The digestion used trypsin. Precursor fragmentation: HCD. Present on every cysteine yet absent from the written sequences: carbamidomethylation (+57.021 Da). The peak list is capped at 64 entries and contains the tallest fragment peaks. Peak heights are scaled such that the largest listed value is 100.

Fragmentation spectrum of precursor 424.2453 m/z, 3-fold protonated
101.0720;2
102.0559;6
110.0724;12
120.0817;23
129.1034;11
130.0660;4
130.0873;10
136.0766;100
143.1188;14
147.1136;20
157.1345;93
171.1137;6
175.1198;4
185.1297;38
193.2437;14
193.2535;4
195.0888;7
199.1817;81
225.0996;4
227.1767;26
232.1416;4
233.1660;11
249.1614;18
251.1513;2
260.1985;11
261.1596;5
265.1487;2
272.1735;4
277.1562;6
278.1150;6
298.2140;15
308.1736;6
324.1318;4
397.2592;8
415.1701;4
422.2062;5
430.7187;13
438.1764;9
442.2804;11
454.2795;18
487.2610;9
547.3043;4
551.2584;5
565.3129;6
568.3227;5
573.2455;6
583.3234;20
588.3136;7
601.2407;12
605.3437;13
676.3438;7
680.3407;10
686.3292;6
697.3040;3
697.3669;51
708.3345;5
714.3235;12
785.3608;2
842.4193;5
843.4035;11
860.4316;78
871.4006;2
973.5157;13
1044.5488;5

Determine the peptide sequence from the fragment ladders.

From precursor m/z 424.2453 and charge 3+, the neutral mass comes to 1269.714 Da.

The y ladder begins at 19.018 (water plus a proton) and is read from the C-terminus:
y1 147.1136: +128.0958 = K
y2 260.1985: +113.0849 = L/I
y3 397.2592: +137.0607 = H
y4 454.2795: +57.0203 = G
y5 583.3234: +129.0439 = maybe E
y6 697.3669: +114.0435 = N
y7 860.4316: +163.0647 = Y
y8 973.5157: +113.0841 = L/I
y9 1044.5488: +71.0331 = A
From the final y ion to the whole peptide (MH+): 226.17 = maybe L/I + L/I

The b series goes from the N-terminus, and its starting value is a proton (1.007):
b2 227.1767: +226.1694 = maybe L/I + L/I
b3 298.2140: +71.0373 = A

These steps get as far as <226.1694>ALYN<129.0439>GHLK, leaving the gaps open. L is written for L/I.

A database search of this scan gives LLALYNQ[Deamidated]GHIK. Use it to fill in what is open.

226.1694: LL, 226.168 by calculation
129.0439: Q[Deamidated], 129.043 by calculation
The peptide's calculated mass is 1269.708 Da.

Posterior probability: 98%
Interpreted peaks: 136.08: immonium Y, 157.13: internal-LA-CO, 199.18: a2, 860.43: y7, 697.37: y6, 185.13: internal-LA, 227.18: b2, 583.32: y5, 147.11: y1, 249.16: internal-LY-CO, 454.28: y4, 298.21: b3, 430.72: y7++, 973.52: y8, 110.07: immonium H, 129.10: y1-H2O, 260.20: y2, 843.40: y7-NH3, 130.09: y1-NH3, 680.34: y6-NH3, 438.18: internal-NQ[Deamidated]GH, 487.26: y8++, 397.26: y3, 195.09: internal-GH, 308.17: internal-GHI, 278.12: internal-YN, 277.16: internal-LY, 1044.55: y9, 422.21: y7-NH3++, 324.13: internal-Q[Deamidated]GH, 251.15: internal-HI